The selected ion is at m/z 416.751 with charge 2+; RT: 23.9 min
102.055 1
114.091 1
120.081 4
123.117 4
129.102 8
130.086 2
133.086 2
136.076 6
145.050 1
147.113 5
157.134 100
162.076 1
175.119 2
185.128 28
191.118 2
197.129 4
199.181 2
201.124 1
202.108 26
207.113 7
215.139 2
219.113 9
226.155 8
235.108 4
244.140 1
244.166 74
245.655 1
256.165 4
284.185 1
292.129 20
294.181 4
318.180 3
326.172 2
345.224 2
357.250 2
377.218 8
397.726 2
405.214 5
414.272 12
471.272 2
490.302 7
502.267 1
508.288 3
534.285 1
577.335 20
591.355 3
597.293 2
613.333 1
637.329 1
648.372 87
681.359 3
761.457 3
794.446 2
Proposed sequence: AIAYGLPK (confident)
Mods: none
Bond coverage: 7 of 7
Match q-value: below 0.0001
Source protein: Amidohydrolase (Celly_0272, F0RH69)
Position in protein: 359-366
Taxon: Cellulophaga lytica
Order taken from the database: none
Identified fragments:
ion	m/z
a2	157.134
y6	648.372
y2	244.166
b2	185.128
int. AYG	292.129
y5	577.335
y4	414.272
y2-H2O	226.155
y1-H2O	129.102
int. AY-CO	207.113
Imm-Y	136.076
y1	147.113
int. IAYG	405.214
int. AY	235.108
b3	256.165
y7	761.457
y1-NH3	130.086
y3	357.250

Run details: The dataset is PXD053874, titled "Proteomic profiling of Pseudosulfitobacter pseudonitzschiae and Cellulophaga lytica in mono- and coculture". Organisms in this study: Cellulophaga lytica and Pseudosulfitobacter pseudonitzschiae. Recorded for this sample: material: cells from agar colonies; medium: RMAR agar (1.2% agar). For digestion, trypsin was used. Fragmentation was carried out by HCD, with Orbitrap Exploris 480 as the instrument.